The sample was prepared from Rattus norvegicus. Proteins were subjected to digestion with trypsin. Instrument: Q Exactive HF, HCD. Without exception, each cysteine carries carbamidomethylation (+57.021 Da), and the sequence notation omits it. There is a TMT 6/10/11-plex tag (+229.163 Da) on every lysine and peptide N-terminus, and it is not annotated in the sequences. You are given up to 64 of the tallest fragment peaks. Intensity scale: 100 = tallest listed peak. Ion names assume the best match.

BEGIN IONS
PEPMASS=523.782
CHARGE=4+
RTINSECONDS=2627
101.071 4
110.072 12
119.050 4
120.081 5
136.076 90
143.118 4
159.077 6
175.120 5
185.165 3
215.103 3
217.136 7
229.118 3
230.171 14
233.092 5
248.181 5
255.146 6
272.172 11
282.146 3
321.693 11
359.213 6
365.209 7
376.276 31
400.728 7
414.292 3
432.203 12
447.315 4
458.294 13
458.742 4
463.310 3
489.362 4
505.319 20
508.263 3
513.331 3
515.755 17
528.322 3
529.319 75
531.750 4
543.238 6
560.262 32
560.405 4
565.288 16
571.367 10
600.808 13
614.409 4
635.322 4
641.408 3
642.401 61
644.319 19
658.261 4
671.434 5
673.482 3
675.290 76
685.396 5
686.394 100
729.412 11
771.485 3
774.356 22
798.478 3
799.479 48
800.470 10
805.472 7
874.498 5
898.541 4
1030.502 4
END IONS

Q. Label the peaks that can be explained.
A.
- 136.076: immonium Y
- 529.319: b(3)
- 642.401: b(4)
- 376.276: y(1)
- 505.319: y(2)
- 644.319: y(10) 2+
- 515.755: y(7) 2+
- 565.288: y(8) 2+
- 230.171: intact tag
- 600.808: y(9) 2+
- 110.072: immonium H
- 729.412: y(4)
- 321.693: y(3) 2+
- 365.209: y(4) 2+
- 805.472: b(5)
- 400.728: y(5) 2+
- 159.077: int SA
- 1030.502: y(7)
- 614.409: a(4)
- 635.322: y(10)-H2O 2+
- 215.103: int VD
- 414.292: b(2)
- 229.118: int LD

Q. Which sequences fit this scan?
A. ALDIYSAVDDASHEK (prob. 99%)

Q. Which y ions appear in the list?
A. y1, y2, y3, y4, y5, y7, y8, y9 and y10.

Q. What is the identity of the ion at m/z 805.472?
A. Ion: b(5). m/z: 805.472. Corresponds to the first 5 residues (ALDIY), charge 1+.

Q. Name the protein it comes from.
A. Cocaine- and amphetamine-regulated transcript protein (Cartpt, P49192), residues 37 to 51 (shared; other genes: 1).

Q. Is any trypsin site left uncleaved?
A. The peptide contains none.